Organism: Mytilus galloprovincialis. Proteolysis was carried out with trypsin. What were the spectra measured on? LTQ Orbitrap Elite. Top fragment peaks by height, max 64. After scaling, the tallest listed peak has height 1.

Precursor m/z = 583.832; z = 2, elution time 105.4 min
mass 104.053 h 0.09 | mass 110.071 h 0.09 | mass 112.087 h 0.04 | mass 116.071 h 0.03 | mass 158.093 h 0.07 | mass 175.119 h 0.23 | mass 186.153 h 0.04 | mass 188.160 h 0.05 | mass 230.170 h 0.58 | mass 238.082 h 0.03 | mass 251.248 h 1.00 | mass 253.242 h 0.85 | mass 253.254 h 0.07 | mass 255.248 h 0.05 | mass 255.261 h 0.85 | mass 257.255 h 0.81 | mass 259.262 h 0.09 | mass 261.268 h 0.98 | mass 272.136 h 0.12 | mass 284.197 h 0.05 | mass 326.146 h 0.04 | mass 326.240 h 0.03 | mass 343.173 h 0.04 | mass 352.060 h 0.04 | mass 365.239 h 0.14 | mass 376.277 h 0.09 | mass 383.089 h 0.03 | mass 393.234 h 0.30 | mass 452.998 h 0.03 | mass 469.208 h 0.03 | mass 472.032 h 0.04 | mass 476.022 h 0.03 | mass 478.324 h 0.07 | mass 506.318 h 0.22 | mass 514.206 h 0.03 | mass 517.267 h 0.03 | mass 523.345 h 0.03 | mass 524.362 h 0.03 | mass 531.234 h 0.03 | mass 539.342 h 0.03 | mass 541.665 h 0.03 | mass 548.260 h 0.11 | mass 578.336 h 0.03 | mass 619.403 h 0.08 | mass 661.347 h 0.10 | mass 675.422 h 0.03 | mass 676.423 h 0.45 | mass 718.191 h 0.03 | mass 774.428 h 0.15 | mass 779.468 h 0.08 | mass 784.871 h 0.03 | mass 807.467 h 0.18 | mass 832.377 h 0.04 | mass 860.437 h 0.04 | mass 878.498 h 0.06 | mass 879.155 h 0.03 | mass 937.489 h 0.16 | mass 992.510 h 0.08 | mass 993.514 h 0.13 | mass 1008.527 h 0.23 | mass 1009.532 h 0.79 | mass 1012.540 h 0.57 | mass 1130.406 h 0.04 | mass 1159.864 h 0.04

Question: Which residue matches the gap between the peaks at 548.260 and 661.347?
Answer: gap=113.087; residue=leucine or isoleucine (L/I); residue mass=113.084

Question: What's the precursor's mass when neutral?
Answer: The calculation (m/z − 1.00728) × 2 returns 1165.649 Da.

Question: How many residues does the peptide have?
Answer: It contains 8 residues.

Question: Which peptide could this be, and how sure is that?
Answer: [TMT6plex]-YIIGMANR (prob. 99%)

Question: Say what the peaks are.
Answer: [(175.119, "y1"), (548.260, "y5"), (661.347, "y6"), (774.428, "y7"), (393.234, "b1"), (506.318, "b2"), (619.403, "b3"), (676.423, "b4"), (807.467, "b5"), (878.498, "b6"), (158.093, "y1-NH3"), (272.136, "y2-NH3"), (343.173, "y3-NH3"), (531.234, "y5-NH3"), (365.239, "a1"), (478.324, "a2"), (779.468, "a5"), (284.197, "internal IIG"), (104.053, "imm(M)"), (112.087, "imm(R-NH3)"), (230.170, "whole tag")]

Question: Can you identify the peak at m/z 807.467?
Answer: The ion b5 accounts for m/z 807.467: the first 5 residues (YIIGM), charge 1+.

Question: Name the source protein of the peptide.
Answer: Acetyl-CoA hydrolase (MGAL_10B076283, A0A8B6CDR5), residues 429 to 436.

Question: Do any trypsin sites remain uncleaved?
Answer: Count: 0.

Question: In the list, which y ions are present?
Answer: y1, y5, y6 and y7.